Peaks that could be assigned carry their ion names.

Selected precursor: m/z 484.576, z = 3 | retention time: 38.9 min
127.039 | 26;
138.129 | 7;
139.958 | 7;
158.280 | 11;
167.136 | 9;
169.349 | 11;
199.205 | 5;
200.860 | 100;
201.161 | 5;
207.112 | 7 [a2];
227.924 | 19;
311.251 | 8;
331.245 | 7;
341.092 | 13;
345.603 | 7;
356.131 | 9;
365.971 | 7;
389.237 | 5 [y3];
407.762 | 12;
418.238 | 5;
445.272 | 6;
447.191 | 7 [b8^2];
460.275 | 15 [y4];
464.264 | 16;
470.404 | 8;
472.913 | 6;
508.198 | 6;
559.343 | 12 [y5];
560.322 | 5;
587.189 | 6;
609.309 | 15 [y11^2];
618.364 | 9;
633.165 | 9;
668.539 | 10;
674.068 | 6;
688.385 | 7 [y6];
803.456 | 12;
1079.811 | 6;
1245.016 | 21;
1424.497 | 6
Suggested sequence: SFAHSSFQ[+0.9840]VALQ[+0.9840]K
ID confidence: 0.98
Elemental formula: C66H98N16O21
Cleavages seen: 5 of 12
Measured neutral mass: 1450.706 Da
Residues whose order the peaks leave open: S1-F2, A3-F7, L11-K13

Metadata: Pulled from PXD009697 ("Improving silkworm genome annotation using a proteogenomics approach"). The sample material stems from Bombyx mori. The digestion used trypsin. Acquisition instrument: LTQ Orbitrap.